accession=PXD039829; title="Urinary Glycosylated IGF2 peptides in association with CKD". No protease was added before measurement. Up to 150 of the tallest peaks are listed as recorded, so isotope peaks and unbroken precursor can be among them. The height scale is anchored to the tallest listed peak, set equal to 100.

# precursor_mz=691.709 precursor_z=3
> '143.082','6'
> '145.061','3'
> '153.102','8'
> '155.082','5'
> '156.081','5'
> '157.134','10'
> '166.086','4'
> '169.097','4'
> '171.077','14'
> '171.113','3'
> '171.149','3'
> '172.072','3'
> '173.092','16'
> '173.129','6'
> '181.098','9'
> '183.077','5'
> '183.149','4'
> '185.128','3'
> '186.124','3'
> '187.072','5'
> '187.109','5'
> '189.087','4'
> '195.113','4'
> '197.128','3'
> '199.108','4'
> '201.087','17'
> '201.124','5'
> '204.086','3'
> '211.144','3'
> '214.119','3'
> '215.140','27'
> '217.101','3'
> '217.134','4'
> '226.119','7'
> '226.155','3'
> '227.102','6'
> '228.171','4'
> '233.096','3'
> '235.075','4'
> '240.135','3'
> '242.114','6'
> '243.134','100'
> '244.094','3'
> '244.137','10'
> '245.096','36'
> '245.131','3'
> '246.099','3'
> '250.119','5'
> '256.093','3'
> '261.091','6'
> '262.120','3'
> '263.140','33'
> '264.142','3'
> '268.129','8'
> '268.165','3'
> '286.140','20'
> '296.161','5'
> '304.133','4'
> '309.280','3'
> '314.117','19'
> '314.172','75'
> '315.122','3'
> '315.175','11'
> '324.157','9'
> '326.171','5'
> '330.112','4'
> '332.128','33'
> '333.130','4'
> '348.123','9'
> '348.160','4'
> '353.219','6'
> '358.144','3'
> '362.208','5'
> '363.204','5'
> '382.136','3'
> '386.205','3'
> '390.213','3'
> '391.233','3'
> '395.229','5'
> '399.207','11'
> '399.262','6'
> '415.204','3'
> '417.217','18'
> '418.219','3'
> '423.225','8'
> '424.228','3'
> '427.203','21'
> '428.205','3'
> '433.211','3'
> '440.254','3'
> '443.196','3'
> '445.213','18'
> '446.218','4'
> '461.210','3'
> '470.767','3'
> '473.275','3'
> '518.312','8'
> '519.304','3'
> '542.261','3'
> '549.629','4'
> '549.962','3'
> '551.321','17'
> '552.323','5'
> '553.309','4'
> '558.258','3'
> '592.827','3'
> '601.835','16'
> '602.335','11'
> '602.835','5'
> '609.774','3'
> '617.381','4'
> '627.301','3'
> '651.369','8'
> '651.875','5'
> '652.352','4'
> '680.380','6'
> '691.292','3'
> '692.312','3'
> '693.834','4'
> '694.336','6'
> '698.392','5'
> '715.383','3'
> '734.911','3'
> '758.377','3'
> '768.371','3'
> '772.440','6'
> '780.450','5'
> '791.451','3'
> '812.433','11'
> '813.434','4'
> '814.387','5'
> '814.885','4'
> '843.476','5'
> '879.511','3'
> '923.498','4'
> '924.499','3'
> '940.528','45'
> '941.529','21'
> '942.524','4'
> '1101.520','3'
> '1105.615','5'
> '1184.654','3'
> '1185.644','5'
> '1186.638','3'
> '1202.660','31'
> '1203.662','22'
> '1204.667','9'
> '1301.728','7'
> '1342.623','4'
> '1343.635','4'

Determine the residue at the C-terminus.
Residue: phenylalanine (F).

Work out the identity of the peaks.
166.086  y1
263.140  y2
391.233  y3
652.352  y5
780.450  y6
879.511  y7
440.254  y7²⁺
1105.615  y9
553.309  y9²⁺
1202.660  y10
601.835  y10²⁺
243.134  b2
314.172  b3
758.377  b7
245.131  y2-H2O
1184.654  y10-H2O
1185.644  y10-NH3
592.827  y10-H2O²⁺
296.161  b3-H2O
215.140  a2
314.117  internal PM(+15.99)S-H2O
324.157  internal PPE
326.171  internal PEV
332.128  internal PM(+15.99)S
348.160  internal M(+15.99)SI
390.213  internal KFN
395.229  internal SIPP
423.225  internal PPEV
445.213  internal IPM(+15.99)S
518.312  internal KFNK
551.321  internal PPEVK
698.392  internal PPEVKF
715.383  internal PEVKFN
244.137  b2+i
264.142  y2+i
315.122  internal PM(+15.99)S-H2O+i
315.175  b3+i
333.130  internal PM(+15.99)S+i
424.228  internal PPEV+i
446.218  internal IPM(+15.99)S+i
552.323  internal PPEVK+i
602.335  y10²⁺+i
602.835  y10²⁺+2i
1186.638  y10-NH3+i
1203.662  y10+i
1204.667  y10+2i

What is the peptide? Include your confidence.
LEAIPM(+15.99)SIPPEVKFNKPF
ID confidence: very high, 99%

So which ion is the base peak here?
m/z 243.134: b2, the first 2 residues (LE), charge 1+.

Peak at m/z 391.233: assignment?
What appears at m/z 391.233 is y3, namely the last 3 residues (KPF), charge 1+.

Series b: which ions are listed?
b2, b3 and b7.